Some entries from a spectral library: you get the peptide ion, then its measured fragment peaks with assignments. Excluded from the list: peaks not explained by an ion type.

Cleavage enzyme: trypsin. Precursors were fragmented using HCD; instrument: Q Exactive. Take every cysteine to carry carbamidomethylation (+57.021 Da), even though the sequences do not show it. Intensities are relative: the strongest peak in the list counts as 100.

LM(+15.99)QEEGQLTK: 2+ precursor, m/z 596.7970
101.071/29 = immonium Q|102.056/61 = immonium E|129.103/54 = y1-H2O|130.086/27 = y1-NH3
147.113/63 = y1|197.129/56 = b2-CH4SO|248.161/46 = y2|261.128/72 = b2
361.244/22 = y3|389.188/8 = b3|457.734/8 = y8-H2O++|508.257/25 = y9-CH4SO++
540.257/42 = y9++|546.327/34 = y5|564.800/46 = precursor-CH4SO++|588.282/9 = precursor-NH3++
768.359/7 = b7-CH4SO|786.392/18 = y7-H2O|804.400/71 = y7|914.459/28 = y8-H2O
915.444/98 = y8-NH3|932.481/100 = y8|1079.499/17 = y9
Probability correct: 99%

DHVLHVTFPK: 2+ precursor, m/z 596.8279
110.072/54 = immonium H|120.081/43 = immonium F|129.103/44 = y1-H2O|130.086/18 = y1-NH3
147.113/45 = y1|173.129/11 = internal VT-CO|185.164/22 = internal VL-CO|201.123/14 = internal VT
209.140/5 = internal HV-CO|213.160/11 = internal VL|217.135/21 = internal FP-CO|225.100/19 = a2
226.155/20 = y2-H2O|235.081/5 = b2-H2O|237.134/5 = internal HV|244.166/78 = y2
245.129/23 = internal FP|251.151/11 = internal LH|253.094/100 = b2|352.162/50 = b3
391.234/14 = y3|392.710/5 = b7-H2O++|451.264/5 = internal LHVT|465.245/14 = b4
492.282/6 = y4|539.313/7 = y9++|587.822/6 = precursor-H2O++|591.353/6 = y5
602.301/17 = b5|701.376/12 = b6|728.414/25 = y6|784.407/12 = b7-H2O
802.415/11 = b7|841.495/35 = y7|931.474/13 = b8-H2O|940.566/25 = y8
949.493/20 = b8
Probability correct: 99%